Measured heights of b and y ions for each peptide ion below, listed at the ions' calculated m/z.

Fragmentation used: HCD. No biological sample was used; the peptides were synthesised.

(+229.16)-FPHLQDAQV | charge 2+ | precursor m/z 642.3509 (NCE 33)
(118.086,10) [y1] (246.145,70) [y2]
(317.182,20) [y3] (362.721,160) [b4(2+)]
(377.239,180) [b1] (426.750,350) [b5(2+)]
(474.291,50) [b2] (484.264,999) [b6(2+)]
(519.782,579) [b7(2+)] (560.267,10) [y5]
(583.811,320) [b8(2+)] (611.350,390) [b3]
(724.434,190) [b4] (852.493,50) [b5]
(907.463,10) [y8] (967.520,90) [b6]
(1038.557,70) [b7]

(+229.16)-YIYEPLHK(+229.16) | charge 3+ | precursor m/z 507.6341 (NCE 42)
(257.171,749) [y2(2+)] (313.713,60) [y3(2+)]
(362.239,60) [y4(2+)] (376.276,999) [y1]
(393.234,619) [b1] (506.318,919) [b2]
(513.335,749) [y2] (626.419,110) [y3]
(669.381,509) [b3] (723.471,90) [y4]
(798.424,500) [b4] (895.476,60) [b5]
(1008.560,20) [b6]

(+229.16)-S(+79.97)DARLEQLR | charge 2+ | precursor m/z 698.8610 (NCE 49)
(175.119,999) [y1] (288.203,130) [y2]
(370.171,20) [b4(2+)] (407.748,20) [y6(2+)]
(416.262,270) [y3] (443.267,380) [y7(2+)]
(512.195,10) [b2] (545.304,160) [y4]
(658.388,230) [y5] (885.526,50) [y7]

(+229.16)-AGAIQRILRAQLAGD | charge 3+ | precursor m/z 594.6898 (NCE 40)
(134.045,628) [y1] (191.066,657) [y2]
(262.103,200) [y3] (301.207,228) [b1]
(358.229,143) [b2] (413.758,400) [b6(2+)]
(429.266,999) [b3] (470.301,400) [b7(2+)]
(526.843,342) [b8(2+)] (542.350,685) [b4]
(640.412,657) [b10(2+)] (670.409,114) [b5]
(704.441,86) [b11(2+)] (741.431,114) [y14(2+)]
(843.468,257) [y8] (956.552,342) [y9]

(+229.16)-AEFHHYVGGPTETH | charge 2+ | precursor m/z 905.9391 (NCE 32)
(156.077,999) [y1] (257.124,380) [y2]
(301.207,130) [b1] (386.167,190) [y3]
(430.250,290) [b2] (557.288,350) [b7(2+)]
(577.318,400) [b3] (584.267,260) [y5]
(585.798,180) [b8(2+)] (614.309,270) [b9(2+)]
(641.289,300) [y6] (698.310,659) [y7]
(714.377,889) [b4] (777.881,879) [b12(2+)]
(797.379,470) [y8] (828.404,599) [b13(2+)]
(851.436,949) [b5] (960.442,350) [y9]
(1014.500,739) [b6] (1097.501,220) [y10]
(1113.568,539) [b7] (1170.589,170) [b8]
(1227.611,190) [b9]

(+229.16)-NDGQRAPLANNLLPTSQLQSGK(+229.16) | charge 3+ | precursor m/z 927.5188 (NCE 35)
(344.213,30) [b1] (376.276,70) [y1]
(400.714,40) [b5(2+)] (433.297,180) [y2]
(436.233,20) [b6(2+)] (459.240,180) [b2]
(516.262,10) [b3] (520.329,370) [y3]
(541.301,30) [b8(2+)] (576.820,30) [b9(2+)]
(587.835,130) [y9(2+)] (633.841,130) [b10(2+)]
(644.377,20) [y10(2+)] (648.388,320) [y4]
(690.863,999) [b11(2+)] (747.405,889) [b12(2+)]
(761.472,220) [y5] (800.421,30) [b5]
(803.947,619) [b13(2+)] (852.473,10) [b14(2+)]
(871.458,30) [b6] (889.530,80) [y6]
(902.997,30) [b15(2+)] (946.513,30) [b16(2+)]
(976.562,140) [y7] (1010.542,50) [b17(2+)]
(1067.084,30) [b18(2+)] (1077.610,80) [y8]
(1081.595,20) [b8] (1131.114,20) [b19(2+)]
(1152.632,30) [b9] (1161.658,60) [y20(2+)]
(1174.663,819) [y9] (1219.172,10) [y21(2+)]
(1266.675,30) [b10] (1287.747,90) [y10]
(1380.718,50) [b11] (1400.831,10) [y11]
(1493.802,50) [b12] (1606.886,120) [b13]

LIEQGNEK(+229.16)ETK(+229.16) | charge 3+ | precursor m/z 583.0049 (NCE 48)
(227.175,809) [b2] (376.276,959) [y1]
(477.323,999) [y2] (482.316,500) [y4(2+)]
(546.837,270) [y5(2+)] (603.858,160) [y6(2+)]
(606.366,649) [y3] (632.369,669) [y7(2+)]
(696.398,140) [y8(2+)] (760.920,240) [y9(2+)]
(963.624,80) [y4]

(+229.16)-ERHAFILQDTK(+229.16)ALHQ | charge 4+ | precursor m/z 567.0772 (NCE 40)
(147.076,529) [y1] (258.161,50) [b2(2+)]
(284.135,430) [y2] (359.213,80) [b1]
(362.209,50) [b4(2+)] (435.743,480) [b5(2+)]
(463.785,40) [y6(2+)] (468.257,40) [y4]
(492.285,579) [b6(2+)] (515.314,120) [b2]
(548.827,430) [b7(2+)] (600.017,999) [b11(3+)]
(612.856,180) [b8(2+)] (623.696,929) [b12(3+)]
(661.391,270) [b13(3+)] (670.370,390) [b9(2+)]
(698.411,110) [y10(2+)] (720.893,90) [b10(2+)]
(723.410,60) [b4] (870.478,80) [b5]
(899.522,90) [b11(2+)] (983.562,50) [b6]

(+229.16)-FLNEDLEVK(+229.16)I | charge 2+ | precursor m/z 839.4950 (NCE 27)
(377.239,310) [b1] (489.360,260) [y2]
(490.323,230) [b2] (588.428,270) [y3]
(604.366,110) [b3] (717.471,100) [y4]
(733.408,150) [b4] (773.948,999) [b9(2+)]
(830.555,559) [y5] (848.435,490) [b5]
(961.519,70) [b6] (1074.624,50) [y7]
(1090.562,190) [b7] (1188.667,210) [y8]
(1189.630,190) [b8] (1301.751,160) [y9]